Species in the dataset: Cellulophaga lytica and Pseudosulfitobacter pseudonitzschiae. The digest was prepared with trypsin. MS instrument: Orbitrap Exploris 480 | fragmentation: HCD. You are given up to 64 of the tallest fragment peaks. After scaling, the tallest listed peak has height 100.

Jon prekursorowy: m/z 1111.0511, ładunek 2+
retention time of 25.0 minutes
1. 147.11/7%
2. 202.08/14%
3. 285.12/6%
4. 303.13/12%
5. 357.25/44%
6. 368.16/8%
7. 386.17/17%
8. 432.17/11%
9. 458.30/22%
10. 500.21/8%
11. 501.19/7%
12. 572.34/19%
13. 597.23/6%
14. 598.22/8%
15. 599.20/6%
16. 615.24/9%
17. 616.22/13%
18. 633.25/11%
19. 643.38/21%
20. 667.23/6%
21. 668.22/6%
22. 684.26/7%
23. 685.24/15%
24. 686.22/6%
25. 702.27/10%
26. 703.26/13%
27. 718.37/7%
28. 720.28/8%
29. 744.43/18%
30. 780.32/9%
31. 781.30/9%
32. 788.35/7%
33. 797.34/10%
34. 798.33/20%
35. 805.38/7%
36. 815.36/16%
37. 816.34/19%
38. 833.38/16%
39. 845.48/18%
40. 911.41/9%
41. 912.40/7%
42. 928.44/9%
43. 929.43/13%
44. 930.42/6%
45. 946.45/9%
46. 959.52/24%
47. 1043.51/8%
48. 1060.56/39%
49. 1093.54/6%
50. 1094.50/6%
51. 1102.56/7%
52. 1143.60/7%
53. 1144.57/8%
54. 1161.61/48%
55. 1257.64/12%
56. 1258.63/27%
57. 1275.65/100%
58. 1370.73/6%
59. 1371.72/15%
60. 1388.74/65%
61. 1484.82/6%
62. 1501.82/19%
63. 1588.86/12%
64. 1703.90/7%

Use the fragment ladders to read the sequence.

From precursor m/z 1111.0511 and charge 2+, the neutral mass comes to 2220.088 Da.

y ladder, read from the C-terminal end, beginning with water plus a proton (19.018):
y1 147.11: +128.09 = K
y3 357.25: +210.14 = a gap that may be L/I + P (this step gives no order)
y4 458.30: +101.05 = T
y5 572.34: +114.04 = N
y6 643.38: +71.04 = A
y7 744.43: +101.05 = T
y8 845.48: +101.05 = T
y9 959.52: +114.04 = N
y10 1060.56: +101.04 = T
y11 1161.61: +101.05 = T
y12 1275.65: +114.04 = N
y13 1388.74: +113.09 = L/I
y14 1501.82: +113.08 = L/I
y15 1588.86: +87.04 = S
y16 1703.90: +115.04 = D
Last y -> MH+ (whole peptide): 517.19 = a gap, left open

b ions, from the N-terminus, starting at a proton (1.007):
b2 202.08: +201.07 = a gap that may be N + S (this step gives no order)
b3 303.13: +101.05 = T
b? 633.25: +330.12 = a gap, left open
b? 720.28: +87.03 = S
b? 833.38: +113.10 = L/I
b? 946.45: +113.07 = L/I

Between the cleavages of b 303.13 and y 1703.90, by the precursor mass: 215.07 = a gap that may be N + T, or Q + S (this step gives no order)

Result: [201.07]T[215.07]DSLLNTTNTTANT[210.14]K, incomplete where a mass is shown. L = Leu or Ile.

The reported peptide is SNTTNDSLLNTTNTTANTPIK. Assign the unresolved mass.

- SN: calculated 201.075, observed 201.07
- TN: calculated 215.091, observed 215.07
- PI: calculated 210.137, observed 210.14
Total: 2220.087 Da calculated, 2220.088 Da from the precursor.

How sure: confident
Fragment annotation: 147.11 is y(1) | 202.08 is b(2) | 285.12 is b(3)-18 | 303.13 is b(3) | 357.25 is y(3) | 386.17 is b(4)-18 | 432.17 is int(TTND) | 458.30 is y(4) | 500.21 is b(5)-18 | 501.19 is b(5)-17 | 572.34 is y(5) | 615.24 is b(6)-18 | 616.22 is b(6)-17 | 633.25 is b(6) | 643.38 is y(6) | 702.27 is b(7)-18 | 703.26 is b(7)-17 | 720.28 is b(7) | 744.43 is y(7) | 815.36 is b(8)-18 | 816.34 is b(8)-17 | 833.38 is b(8) | 845.48 is y(8) | 928.44 is b(9)-18 | 929.43 is b(9)-17 | 946.45 is b(9) | 959.52 is y(9) | 1060.56 is y(10) | 1143.60 is y(11)-18 | 1144.57 is y(11)-17 | 1161.61 is y(11) | 1257.64 is y(12)-18 | 1258.63 is y(12)-17 | 1275.65 is y(12) | 1370.73 is y(13)-18 | 1371.72 is y(13)-17 | 1388.74 is y(13) | 1501.82 is y(14) | 1588.86 is y(15) | 1703.90 is y(16)